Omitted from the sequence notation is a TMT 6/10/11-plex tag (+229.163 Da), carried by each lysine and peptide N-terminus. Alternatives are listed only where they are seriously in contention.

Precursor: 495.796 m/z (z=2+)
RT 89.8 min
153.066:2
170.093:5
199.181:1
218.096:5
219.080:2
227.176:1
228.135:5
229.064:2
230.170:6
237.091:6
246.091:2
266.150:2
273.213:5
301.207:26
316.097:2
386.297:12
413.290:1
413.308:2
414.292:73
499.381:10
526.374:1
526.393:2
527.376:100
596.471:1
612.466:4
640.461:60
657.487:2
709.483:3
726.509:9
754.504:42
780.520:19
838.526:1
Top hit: AIILNMS
How sure: 98%
Competing matches: none found
Modified residues: only the fixed ones
Monoisotopic mass: 989.5782 Da
Share of listed intensity explained: 89%
Source protein: Isocitric dehydrogenase subunit beta (Idh3b, Q9VD58)
Organism: Drosophila melanogaster
Order not shown by the fragments: M6-S7
Labelled peaks: int II-CO = 199.181 | int NM-CO = 218.096 | y2-H2O = 219.080 | int II = 227.176 | int LN = 228.135 | cleaved tag = 230.170 | y2 = 237.091 | int NM = 246.091 | a1 = 273.213 | b1 = 301.207 | a2 = 386.297 | b2 = 414.292 | a3 = 499.381 | b3 = 527.376 | a4 = 612.466 | b4 = 640.461 | a5 = 726.509 | b5 = 754.504

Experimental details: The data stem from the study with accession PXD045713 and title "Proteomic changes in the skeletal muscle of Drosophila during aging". The sample derives from Drosophila melanogaster. enzyme=trypsin. MS instrument: Orbitrap Fusion | fragmentation: HCD.